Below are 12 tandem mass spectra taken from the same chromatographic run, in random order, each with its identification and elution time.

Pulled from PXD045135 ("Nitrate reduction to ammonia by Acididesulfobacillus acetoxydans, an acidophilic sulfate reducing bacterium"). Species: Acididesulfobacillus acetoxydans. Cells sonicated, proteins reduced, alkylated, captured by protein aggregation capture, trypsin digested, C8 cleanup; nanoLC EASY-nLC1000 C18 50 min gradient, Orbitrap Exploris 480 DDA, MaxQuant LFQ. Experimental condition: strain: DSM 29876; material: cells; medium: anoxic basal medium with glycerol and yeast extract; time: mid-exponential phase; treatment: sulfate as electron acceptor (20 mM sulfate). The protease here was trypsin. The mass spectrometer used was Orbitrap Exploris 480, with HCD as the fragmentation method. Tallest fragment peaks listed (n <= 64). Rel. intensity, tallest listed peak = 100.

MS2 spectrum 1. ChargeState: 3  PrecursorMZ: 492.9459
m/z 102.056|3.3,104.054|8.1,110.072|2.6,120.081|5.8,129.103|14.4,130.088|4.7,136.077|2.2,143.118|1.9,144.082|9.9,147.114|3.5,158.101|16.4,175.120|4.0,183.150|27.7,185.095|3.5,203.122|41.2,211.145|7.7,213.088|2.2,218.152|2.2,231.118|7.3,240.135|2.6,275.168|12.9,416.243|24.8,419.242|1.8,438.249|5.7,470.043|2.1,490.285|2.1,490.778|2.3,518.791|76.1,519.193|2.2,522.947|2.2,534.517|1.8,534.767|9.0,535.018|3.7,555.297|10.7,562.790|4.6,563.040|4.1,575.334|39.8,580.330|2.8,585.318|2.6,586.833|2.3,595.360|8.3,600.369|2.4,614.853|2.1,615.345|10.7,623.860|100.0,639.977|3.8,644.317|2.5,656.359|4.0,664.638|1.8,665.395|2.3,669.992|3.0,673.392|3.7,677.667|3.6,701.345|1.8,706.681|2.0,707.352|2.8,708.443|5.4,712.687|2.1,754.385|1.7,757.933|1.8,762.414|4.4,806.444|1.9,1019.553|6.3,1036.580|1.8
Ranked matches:
1. MVPIGTVFGRFPR (confident, 98%)
Assigned peaks:
175.120 → y1+
419.242 → y3+
490.285 → y8++
1036.580 → y9+
518.791 → y9++
623.860 → y11++
416.243 → y11+++
673.392 → y12++
231.118 → b2+
615.345 → y5-NH3+
762.414 → y6-NH3+
1019.553 → y9-NH3+
614.853 → y11-H2O++
203.122 → a2+
183.150 → int PI-CO
211.145 → int PI
104.054 → Imm-M
120.081 → Imm-F
tR = 30.6 min

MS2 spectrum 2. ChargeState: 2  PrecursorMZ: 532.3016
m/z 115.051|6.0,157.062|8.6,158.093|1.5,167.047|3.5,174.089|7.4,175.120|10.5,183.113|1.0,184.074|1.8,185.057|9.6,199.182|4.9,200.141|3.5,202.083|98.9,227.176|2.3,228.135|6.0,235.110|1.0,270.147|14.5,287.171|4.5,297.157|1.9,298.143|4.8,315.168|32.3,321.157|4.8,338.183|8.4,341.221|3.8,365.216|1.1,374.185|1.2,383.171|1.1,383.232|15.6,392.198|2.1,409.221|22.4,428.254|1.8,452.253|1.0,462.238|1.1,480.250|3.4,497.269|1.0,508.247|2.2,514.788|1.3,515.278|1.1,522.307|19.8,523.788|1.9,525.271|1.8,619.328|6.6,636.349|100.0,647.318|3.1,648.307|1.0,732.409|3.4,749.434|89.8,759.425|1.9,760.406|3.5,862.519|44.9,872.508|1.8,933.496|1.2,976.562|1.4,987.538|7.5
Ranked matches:
1. SNLLNLAYR (confident, 99%)
Assigned peaks:
175.120 → y1+
338.183 → y2+
409.221 → y3+
522.307 → y4+
636.349 → y5+
749.434 → y6+
862.519 → y7+
976.562 → y8+
202.083 → b2+
315.168 → b3+
428.254 → b4+
158.093 → y1-NH3+
321.157 → y2-NH3+
392.198 → y3-NH3+
619.328 → y5-NH3+
732.409 → y6-NH3+
184.074 → b2-H2O+
185.057 → b2-NH3+
297.157 → b3-H2O+
298.143 → b3-NH3+
525.271 → b5-NH3+
174.089 → a2+
287.171 → a3+
523.788 → p-NH3++
199.182 → int LL-CO
200.141 → int NL-CO
227.176 → int LL
228.135 → int NL
235.110 → int AY
341.221 → int NLL
462.238 → int NLAY
tR = 26.9 min

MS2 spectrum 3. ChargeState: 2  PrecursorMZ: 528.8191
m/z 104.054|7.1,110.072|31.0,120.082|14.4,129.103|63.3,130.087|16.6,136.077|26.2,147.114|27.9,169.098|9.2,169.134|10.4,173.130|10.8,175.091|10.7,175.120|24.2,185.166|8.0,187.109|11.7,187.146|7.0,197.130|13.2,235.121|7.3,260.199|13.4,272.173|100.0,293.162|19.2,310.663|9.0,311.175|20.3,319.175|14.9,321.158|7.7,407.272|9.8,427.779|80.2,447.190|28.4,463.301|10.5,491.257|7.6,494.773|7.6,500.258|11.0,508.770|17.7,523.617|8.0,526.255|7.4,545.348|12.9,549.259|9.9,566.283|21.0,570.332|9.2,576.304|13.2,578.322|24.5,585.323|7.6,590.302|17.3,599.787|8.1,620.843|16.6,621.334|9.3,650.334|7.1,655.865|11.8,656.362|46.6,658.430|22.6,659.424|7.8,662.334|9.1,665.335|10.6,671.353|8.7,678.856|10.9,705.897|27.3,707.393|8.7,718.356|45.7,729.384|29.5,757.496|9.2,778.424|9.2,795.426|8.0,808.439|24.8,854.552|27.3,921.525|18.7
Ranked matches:
1. MAPVIKELR (confident, 99%)
Assigned peaks:
175.120 → y1+
545.348 → y4+
658.430 → y5+
757.496 → y6+
854.552 → y7+
427.779 → y7++
463.301 → y8++
175.091 → a2+
104.054 → Imm-M
Probably co-isolated: KTSNPHITHYFIK (3+), giving y1+ 147.114, y2+ 260.199, y4+ 570.332, y5+ 707.393, b7+ 778.424, y6+ 808.439, y7+ 921.525
tR = 15.3 min

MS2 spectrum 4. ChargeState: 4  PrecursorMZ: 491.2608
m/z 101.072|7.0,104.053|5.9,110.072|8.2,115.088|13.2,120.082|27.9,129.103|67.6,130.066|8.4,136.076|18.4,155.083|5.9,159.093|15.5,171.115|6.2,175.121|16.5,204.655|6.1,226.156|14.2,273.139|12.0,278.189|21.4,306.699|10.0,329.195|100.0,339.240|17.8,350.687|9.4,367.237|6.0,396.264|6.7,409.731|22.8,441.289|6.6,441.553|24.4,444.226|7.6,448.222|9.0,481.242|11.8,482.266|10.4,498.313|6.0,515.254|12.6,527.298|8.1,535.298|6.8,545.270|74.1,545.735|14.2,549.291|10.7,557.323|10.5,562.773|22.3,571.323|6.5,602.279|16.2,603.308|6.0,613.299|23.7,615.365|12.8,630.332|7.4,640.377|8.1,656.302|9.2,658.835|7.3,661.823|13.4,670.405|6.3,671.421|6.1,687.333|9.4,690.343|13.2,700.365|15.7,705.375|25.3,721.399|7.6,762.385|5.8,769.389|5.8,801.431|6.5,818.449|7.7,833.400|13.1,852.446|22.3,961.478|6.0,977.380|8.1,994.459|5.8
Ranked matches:
1. PKIPFGPTYKEM(ox)LDPGR (confident, 99%)
Assigned peaks:
175.121 → y1+
329.195 → y3+
444.226 → y4+
961.478 → y8+
481.242 → y8++
562.773 → y9++
613.299 → y10++
661.823 → y11++
441.553 → y11+++
690.343 → y12++
226.156 → b2+
339.240 → b3+
640.377 → b6+
769.389 → y7-CH4SO+
104.053 → Imm-M
120.082 → Imm-F
136.076 → Imm-Y
tR = 20.8 min

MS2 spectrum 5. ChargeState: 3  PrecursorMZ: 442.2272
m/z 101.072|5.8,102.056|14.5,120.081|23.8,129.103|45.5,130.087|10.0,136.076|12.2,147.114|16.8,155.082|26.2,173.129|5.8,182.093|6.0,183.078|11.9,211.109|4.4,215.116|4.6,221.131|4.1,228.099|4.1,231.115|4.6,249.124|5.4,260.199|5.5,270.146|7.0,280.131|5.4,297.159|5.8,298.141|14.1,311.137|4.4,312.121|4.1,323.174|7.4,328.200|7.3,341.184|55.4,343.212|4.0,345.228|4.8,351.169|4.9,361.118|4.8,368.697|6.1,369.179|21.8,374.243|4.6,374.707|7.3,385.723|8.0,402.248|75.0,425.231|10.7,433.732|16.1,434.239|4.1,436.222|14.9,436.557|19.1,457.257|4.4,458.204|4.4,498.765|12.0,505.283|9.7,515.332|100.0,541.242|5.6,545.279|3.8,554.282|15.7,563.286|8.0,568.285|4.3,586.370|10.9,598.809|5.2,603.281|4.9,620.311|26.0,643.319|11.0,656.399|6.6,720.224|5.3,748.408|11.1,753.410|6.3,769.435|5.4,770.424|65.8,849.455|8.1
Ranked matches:
1. QAEFTKDMNLK (confident, 99%)
Assigned peaks:
147.114 → y1+
260.199 → y2+
374.243 → y3+
505.283 → y4+
620.311 → y5+
748.408 → y6+
374.707 → y6++
849.455 → y7+
425.231 → y7++
498.765 → y8++
563.286 → y9++
598.809 → y10++
129.103 → y1-H2O+
130.087 → y1-NH3+
603.281 → y5-NH3+
554.282 → y9-H2O++
182.093 → b2-H2O+
183.078 → b2-NH3+
311.137 → b3-H2O+
312.121 → b3-NH3+
458.204 → b4-H2O+
101.072 → a1+
436.222 → p-H2O+++
361.118 → int DMN
102.056 → Imm-E
120.081 → Imm-F
436.557 → p-H2O+++ isotope
tR = 15.1 min

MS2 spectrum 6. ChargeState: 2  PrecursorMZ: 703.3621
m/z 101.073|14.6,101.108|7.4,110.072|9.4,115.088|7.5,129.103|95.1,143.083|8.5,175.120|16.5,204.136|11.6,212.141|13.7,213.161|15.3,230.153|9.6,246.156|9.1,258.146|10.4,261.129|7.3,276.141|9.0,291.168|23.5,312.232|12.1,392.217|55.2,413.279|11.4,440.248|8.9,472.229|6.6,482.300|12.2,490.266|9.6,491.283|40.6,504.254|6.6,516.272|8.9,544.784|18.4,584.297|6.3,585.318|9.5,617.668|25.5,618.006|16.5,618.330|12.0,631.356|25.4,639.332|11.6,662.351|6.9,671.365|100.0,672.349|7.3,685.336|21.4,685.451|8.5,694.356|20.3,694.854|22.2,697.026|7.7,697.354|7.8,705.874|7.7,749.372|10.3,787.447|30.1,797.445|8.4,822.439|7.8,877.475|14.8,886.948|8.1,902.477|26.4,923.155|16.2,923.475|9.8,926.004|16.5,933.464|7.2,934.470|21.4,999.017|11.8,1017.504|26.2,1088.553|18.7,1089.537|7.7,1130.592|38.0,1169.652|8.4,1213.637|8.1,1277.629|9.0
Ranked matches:
1. KM(ox)IDDGVATNLGR (confident, 99%)
Assigned peaks:
175.120 → y1+
631.356 → y6+
787.447 → y8+
902.477 → y9+
1017.504 → y10+
1130.592 → y11+
1277.629 → y12+
276.141 → b2+
504.254 → b4+
212.141 → b2-CH4SO+
101.108 → a1+
671.365 → p-CH4SO++
694.356 → p-H2O++
694.854 → p-NH3++
tR = 13.2 min

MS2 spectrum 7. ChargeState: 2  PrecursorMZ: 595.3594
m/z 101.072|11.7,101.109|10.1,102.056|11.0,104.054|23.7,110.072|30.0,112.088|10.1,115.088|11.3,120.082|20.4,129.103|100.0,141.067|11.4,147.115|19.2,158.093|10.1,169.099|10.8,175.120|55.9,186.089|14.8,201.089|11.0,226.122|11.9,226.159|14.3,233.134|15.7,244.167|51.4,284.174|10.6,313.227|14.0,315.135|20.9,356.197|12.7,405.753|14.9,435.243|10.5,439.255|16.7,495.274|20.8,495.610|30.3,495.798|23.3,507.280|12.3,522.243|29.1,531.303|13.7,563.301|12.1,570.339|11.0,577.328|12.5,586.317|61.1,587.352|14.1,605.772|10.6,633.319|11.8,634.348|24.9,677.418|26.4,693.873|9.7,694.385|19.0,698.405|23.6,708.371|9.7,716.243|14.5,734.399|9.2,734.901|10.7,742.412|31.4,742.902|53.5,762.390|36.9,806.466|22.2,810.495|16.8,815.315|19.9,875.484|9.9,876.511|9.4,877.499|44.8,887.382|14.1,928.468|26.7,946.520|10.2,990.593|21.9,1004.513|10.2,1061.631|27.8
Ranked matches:
1. KAIAEGKLFGR (confident, 99%)
Assigned peaks:
175.120 → y1+
677.418 → y6+
806.466 → y7+
877.499 → y8+
439.255 → y8++
990.593 → y9+
495.798 → y9++
1061.631 → y10+
531.303 → y10++
313.227 → b3+
570.339 → b6+
158.093 → y1-NH3+
101.109 → a1+
102.056 → Imm-E
112.088 → Imm-R-NH3
120.082 → Imm-F
tR = 12.4 min

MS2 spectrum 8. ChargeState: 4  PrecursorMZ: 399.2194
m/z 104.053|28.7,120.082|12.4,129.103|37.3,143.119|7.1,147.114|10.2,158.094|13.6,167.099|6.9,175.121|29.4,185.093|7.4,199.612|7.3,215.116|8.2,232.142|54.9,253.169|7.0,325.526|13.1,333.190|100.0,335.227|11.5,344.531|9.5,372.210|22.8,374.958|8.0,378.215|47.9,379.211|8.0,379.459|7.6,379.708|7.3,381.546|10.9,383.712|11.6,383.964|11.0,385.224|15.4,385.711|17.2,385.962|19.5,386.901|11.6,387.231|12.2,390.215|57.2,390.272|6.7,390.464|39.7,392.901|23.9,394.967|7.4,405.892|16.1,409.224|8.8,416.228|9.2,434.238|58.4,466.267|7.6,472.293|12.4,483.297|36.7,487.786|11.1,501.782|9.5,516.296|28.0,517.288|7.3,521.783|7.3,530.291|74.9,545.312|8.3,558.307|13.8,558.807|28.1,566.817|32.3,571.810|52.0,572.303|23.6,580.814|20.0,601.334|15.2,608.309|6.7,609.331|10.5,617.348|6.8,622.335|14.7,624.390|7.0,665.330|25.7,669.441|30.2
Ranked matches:
1. IRDKGREFGTTTGR (confident, 99%)
Assigned peaks:
175.121 → y1+
232.142 → y2+
333.190 → y3+
167.099 → y3++
434.238 → y4+
385.224 → b3+
501.782 → b8++
530.291 → b9++
580.814 → b10++
158.094 → y1-NH3+
215.116 → y2-NH3+
416.228 → y4-H2O+
253.169 → b2-NH3+
521.783 → b9-NH3++
571.810 → b10-H2O++
572.303 → b10-NH3++
622.335 → b11-H2O++
394.967 → p-NH3++++
120.082 → Imm-F
tR = 6.6 min

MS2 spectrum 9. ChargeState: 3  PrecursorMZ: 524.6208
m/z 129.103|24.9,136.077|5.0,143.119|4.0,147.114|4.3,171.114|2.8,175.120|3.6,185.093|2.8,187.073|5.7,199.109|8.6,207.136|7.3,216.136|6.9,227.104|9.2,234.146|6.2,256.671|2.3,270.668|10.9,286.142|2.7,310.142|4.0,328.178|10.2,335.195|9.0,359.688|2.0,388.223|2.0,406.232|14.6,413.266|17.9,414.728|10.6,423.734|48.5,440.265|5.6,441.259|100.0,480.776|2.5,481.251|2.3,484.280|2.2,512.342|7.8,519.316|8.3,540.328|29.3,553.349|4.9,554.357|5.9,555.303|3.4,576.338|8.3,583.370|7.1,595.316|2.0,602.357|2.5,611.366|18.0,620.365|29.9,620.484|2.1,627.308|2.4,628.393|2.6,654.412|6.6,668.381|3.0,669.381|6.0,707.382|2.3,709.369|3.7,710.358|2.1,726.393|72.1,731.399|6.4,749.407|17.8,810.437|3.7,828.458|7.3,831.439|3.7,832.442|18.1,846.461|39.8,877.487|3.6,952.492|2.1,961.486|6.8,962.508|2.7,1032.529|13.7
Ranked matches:
1. RGNIVADPETLATSK (confident, 99%)
Assigned peaks:
147.114 → y1+
234.146 → y2+
335.195 → y3+
406.232 → y4+
519.316 → y5+
620.365 → y6+
749.407 → y7+
846.461 → y8+
423.734 → y8++
961.486 → y9+
481.251 → y9++
1032.529 → y10+
328.178 → b3+
441.259 → b4+
540.328 → b5+
270.668 → b5++
611.366 → b6+
726.393 → b7+
952.492 → b9+
129.103 → y1-H2O+
216.136 → y2-H2O+
388.223 → y4-H2O+
602.357 → y6-H2O+
731.399 → y7-H2O+
828.458 → y8-H2O+
414.728 → y8-H2O++
709.369 → b7-NH3+
413.266 → a4+
583.370 → a6+
143.119 → int VA-CO
171.114 → int VA
187.073 → int AD
199.109 → int PE-CO
227.104 → int PE
286.142 → int VAD
tR = 16.6 min

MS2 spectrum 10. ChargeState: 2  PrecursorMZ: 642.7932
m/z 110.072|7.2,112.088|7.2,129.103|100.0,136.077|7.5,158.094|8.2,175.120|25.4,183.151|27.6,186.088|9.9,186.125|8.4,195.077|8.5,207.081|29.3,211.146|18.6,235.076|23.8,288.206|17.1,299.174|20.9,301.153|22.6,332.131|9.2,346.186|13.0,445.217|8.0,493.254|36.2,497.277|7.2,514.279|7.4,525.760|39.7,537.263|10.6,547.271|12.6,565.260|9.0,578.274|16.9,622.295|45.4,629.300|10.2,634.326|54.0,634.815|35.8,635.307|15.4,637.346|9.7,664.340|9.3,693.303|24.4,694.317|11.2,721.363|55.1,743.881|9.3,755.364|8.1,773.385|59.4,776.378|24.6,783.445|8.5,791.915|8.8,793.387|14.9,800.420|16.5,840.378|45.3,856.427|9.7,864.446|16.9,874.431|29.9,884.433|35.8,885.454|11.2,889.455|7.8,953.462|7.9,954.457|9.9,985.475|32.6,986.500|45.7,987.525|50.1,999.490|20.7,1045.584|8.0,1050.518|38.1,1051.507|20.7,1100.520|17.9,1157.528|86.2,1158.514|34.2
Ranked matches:
1. M(ox)SPLFDQM(ox)QR (confident, 99%)
Assigned peaks:
175.120 → y1+
578.274 → y4+
693.303 → y5+
840.378 → y6+
953.462 → y7+
1050.518 → y8+
525.760 → y8++
235.076 → b2+
332.131 → b3+
445.217 → b4+
158.094 → y1-NH3+
514.279 → y4-CH4SO+
776.378 → y6-CH4SO+
889.455 → y7-CH4SO+
207.081 → a2+
112.088 → Imm-R-NH3
Probably co-isolated: KGDTYVEFGGGR (2+), giving b2+ 186.125, b3+ 301.153, y4+ 346.186, y5+ 493.254, b6+ 664.340, y8+ 884.433, y11+ 1157.528
tR = 15.6 min

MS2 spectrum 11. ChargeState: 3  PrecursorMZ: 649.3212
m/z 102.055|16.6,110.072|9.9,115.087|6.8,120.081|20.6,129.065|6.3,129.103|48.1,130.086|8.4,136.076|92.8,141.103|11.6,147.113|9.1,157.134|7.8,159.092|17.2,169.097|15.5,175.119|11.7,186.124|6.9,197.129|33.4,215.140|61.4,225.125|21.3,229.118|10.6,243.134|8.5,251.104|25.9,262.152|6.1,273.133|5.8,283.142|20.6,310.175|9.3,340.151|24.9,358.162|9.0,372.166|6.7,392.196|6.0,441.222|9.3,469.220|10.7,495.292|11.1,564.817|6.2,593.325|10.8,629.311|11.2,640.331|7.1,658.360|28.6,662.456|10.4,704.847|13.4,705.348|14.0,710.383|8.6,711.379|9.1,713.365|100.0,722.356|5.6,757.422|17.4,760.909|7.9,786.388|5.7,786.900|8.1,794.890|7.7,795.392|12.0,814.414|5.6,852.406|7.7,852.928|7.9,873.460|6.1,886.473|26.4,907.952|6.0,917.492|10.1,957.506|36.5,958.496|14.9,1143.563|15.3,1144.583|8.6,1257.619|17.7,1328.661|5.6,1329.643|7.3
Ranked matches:
1. EIDYPANWAEVYGKYK (confident, 99%)
Assigned peaks:
147.113 → y1+
310.175 → y2+
495.292 → y4+
658.360 → y5+
757.422 → y6+
886.473 → y7+
957.506 → y8+
1143.563 → y9+
1257.619 → y10+
629.311 → y10++
1328.661 → y11+
713.365 → y12++
794.890 → y13++
852.406 → y14++
243.134 → b2+
358.162 → b3+
129.103 → y1-H2O+
130.086 → y1-NH3+
704.847 → y12-NH3++
786.388 → y13-NH3++
225.125 → b2-H2O+
340.151 → b3-H2O+
102.055 → a1+
215.140 → a2+
141.103 → int PA-CO
169.097 → int PA
186.124 → int GK
229.118 → int ID
283.142 → int PAN
372.166 → int ANW
469.220 → int PANW
136.076 → Imm-Y
159.092 → Imm-W
705.348 → y12-NH3++ isotope
795.392 → y13++ isotope
tR = 29.9 min

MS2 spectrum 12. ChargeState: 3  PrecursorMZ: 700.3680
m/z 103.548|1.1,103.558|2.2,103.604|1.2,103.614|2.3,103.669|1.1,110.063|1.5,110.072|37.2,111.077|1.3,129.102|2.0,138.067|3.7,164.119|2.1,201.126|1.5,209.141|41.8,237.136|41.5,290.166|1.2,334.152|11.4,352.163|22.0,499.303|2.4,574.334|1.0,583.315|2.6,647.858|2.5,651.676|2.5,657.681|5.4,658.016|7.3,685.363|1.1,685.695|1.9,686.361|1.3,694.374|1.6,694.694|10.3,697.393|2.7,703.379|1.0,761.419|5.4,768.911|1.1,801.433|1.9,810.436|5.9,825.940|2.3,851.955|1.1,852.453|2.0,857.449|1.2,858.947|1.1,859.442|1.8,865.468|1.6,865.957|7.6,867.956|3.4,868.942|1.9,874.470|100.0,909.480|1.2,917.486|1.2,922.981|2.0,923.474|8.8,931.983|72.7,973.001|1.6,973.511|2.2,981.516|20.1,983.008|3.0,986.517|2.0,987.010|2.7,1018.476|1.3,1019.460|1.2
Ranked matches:
1. HVDPEQVAQHVRELTGRQ (confident, 99%)
Assigned peaks:
574.334 → y5+
703.379 → y6+
647.858 → y11++
697.393 → y12++
761.419 → y13++
825.940 → y14++
874.470 → y15++
583.315 → y15+++
931.983 → y16++
981.516 → y17++
237.136 → b2+
352.163 → b3+
685.363 → y6-H2O+
865.468 → y15-H2O++
865.957 → y15-NH3++
922.981 → y16-H2O++
923.474 → y16-NH3++
973.001 → y17-NH3++
334.152 → b3-H2O+
209.141 → a2+
694.694 → p-NH3+++
110.072 → Imm-H
111.077 → Imm-H isotope
973.511 → y17-NH3++ isotope
tR = 24.2 min